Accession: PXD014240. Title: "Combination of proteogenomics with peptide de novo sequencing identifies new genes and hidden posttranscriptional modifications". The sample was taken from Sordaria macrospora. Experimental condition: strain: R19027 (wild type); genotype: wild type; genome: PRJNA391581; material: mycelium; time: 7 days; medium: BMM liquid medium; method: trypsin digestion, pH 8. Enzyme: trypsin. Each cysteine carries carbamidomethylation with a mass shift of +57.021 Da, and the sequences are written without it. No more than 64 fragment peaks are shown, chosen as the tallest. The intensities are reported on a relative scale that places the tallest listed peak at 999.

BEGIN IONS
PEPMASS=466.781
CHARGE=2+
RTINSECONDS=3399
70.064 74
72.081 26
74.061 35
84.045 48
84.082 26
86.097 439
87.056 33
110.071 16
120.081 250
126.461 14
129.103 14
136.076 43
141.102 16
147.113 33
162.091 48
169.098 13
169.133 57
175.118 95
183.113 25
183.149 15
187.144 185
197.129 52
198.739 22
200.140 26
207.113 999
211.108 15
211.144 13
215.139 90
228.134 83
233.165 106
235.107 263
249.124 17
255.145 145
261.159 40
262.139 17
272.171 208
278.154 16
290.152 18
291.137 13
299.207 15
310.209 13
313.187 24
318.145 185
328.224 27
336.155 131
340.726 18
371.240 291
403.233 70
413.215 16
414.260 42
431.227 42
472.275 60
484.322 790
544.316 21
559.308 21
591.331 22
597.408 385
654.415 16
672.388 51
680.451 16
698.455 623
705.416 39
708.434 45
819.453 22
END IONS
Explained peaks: immonium P at 70.064; immonium V at 72.081; immonium T at 74.061; immonium L/I at 86.097; immonium F at 120.081; internal-VP-CO at 169.133; y1 at 175.118; internal-TL-CO at 187.144; internal-VP at 197.129; a2 at 207.113; internal-TL at 215.139; b2 at 235.107; internal-FT at 249.124; y2-NH3 at 255.145; y2 at 272.171; y5(2+) at 299.207; internal-LVP at 310.209; b3-H2O at 318.145; internal-TLL at 328.224; b3 at 336.155; y6-H2O(2+) at 340.726; y3 at 371.240; y7-H2O(2+) at 414.260; b4-H2O at 431.227; y4 at 484.322; b5-H2O at 544.316; y5 at 597.408; y6-H2O at 680.451; y6 at 698.455
Candidates:
* SFTLLVPR (almost certain, 99%)
Molecular formula: C44H73N11O11 | Calculated monoisotopic mass: 931.5491 Da | Cleavages seen: 6 of 7 | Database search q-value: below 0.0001 | Taxon: Sordaria macrospora | Precursor neutral mass: 931.547 Da | Stretches of unproven order: S1-F2